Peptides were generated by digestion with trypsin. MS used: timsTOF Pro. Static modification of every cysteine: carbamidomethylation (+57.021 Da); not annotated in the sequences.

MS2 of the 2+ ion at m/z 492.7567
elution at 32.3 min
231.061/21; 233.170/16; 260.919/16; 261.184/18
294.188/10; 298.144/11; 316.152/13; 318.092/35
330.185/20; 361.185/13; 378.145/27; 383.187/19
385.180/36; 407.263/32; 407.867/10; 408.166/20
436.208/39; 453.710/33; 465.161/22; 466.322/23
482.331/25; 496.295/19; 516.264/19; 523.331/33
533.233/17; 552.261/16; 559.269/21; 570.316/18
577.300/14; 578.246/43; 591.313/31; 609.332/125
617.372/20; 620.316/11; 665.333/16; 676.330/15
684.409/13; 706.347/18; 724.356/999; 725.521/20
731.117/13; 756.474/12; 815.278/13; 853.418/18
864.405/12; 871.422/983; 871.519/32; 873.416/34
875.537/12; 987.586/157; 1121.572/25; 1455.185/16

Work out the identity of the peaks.
724.356 -> y6, 871.422 -> y7, 609.332 -> y5, 578.246 -> b5, 436.208 -> y7²⁺, 318.092 -> DDS internal, 407.263 -> y3, 591.313 -> y5-H2O, 465.161 -> FDDS internal, 231.061 -> DD internal, 706.347 -> y6-H2O, 853.418 -> y7-H2O, 316.152 -> DSL internal

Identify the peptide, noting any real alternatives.
LFDDSLFK, almost certain, 99%

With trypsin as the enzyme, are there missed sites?
No site was missed.

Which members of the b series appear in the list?
b5.

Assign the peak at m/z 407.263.
The annotation at m/z 407.263 is y3, which stands for the last 3 residues (LFK), charge 1+.